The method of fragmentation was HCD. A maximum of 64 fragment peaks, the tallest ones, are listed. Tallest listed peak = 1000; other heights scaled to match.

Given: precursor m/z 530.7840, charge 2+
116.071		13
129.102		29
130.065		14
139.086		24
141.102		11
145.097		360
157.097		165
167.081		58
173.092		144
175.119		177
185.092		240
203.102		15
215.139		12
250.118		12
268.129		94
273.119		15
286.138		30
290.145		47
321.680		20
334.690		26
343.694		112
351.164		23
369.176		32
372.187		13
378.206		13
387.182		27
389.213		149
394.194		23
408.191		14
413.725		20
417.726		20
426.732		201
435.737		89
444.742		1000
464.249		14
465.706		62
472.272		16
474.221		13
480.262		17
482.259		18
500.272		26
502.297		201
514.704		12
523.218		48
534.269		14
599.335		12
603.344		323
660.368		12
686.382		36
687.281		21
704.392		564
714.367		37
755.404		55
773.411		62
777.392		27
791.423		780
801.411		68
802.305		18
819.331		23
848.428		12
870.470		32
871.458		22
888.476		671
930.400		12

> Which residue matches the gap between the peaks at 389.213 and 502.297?
The difference is 113.084, which corresponds to leucine or isoleucine (L/I), residue mass 113.084.

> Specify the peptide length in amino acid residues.
Its length is 10 residues.

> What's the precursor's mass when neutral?
Applying (m/z − 1.00728) × 2 yields 1059.553 Da.

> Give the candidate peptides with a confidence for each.
- TAPSTTLVDR (very high)

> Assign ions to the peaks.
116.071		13 ?
129.102		29 ?
130.065		14 ?
139.086		24 ?
141.102		11 ?
145.097		360 a2
157.097		165 internal PS-CO
167.081		58 internal PS-H2O
173.092		144 b2
175.119		177 y1
185.092		240 internal PS
203.102		15 internal TT
215.139		12 internal TL
250.118		12 ?
268.129		94 internal PST-H2O
273.119		15 y2-NH3
286.138		30 internal PST
290.145		47 y2
321.680		20 ?
334.690		26 ?
343.694		112 y6-H2O(2+)
351.164		23 ?
369.176		32 ?
372.187		13 y3-NH3
378.206		13 ?
387.182		27 ?
389.213		149 y3
394.194		23 ?
408.191		14 ?
413.725		20 ?
417.726		20 ?
426.732		201 ?
435.737		89 y8-H2O(2+)
444.742		1000 y8(2+)
464.249		14 ?
465.706		62 ?
472.272		16 ?
474.221		13 ?
480.262		17 y9(2+)
482.259		18 ?
500.272		26 internal PSTTL
502.297		201 y4
514.704		12 ?
523.218		48 ?
534.269		14 ?
599.335		12 internal PSTTLV
603.344		323 y5
660.368		12 ?
686.382		36 y6-H2O
687.281		21 ?
704.392		564 y6
714.367		37 ?
755.404		55 ?
773.411		62 y7-H2O
777.392		27 ?
791.423		780 y7
801.411		68 ?
802.305		18 ?
819.331		23 ?
848.428		12 ?
870.470		32 y8-H2O
871.458		22 y8-NH3
888.476		671 y8
930.400		12 ?